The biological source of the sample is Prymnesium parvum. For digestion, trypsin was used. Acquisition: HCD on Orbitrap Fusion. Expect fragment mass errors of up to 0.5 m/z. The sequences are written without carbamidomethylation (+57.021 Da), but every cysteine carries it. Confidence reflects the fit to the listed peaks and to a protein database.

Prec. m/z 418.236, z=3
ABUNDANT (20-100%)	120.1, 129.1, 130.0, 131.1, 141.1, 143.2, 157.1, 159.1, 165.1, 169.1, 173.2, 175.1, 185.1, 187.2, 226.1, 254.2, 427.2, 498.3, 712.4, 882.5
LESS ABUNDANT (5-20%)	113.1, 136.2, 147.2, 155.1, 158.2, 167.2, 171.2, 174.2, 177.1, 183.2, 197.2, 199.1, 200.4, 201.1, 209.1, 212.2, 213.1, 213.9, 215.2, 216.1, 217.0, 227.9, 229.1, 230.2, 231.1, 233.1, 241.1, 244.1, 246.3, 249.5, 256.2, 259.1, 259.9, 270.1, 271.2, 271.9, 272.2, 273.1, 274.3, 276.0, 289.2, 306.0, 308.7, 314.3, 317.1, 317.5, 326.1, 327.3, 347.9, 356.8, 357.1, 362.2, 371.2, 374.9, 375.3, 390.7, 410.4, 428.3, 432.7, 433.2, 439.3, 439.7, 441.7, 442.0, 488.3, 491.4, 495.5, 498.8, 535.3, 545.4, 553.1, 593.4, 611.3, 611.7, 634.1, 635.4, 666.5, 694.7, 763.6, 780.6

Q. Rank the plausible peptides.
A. GTLVGLTLAHDR (prob. 99%)

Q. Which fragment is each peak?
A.
y1	175.1
y6	712.4
y4	498.3
b3-H2O	254.2
y8	882.5
a2	131.1
y3	427.2
y1-H2O	157.1
b2	159.1
y5	611.3
b3 or y2-H2O	272.2
y6++	356.8
y8++	442.0
b4	371.2
y9++	491.4

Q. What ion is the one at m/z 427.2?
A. The ion y3 accounts for m/z 427.2: the last 3 residues (HDR), charge 1+.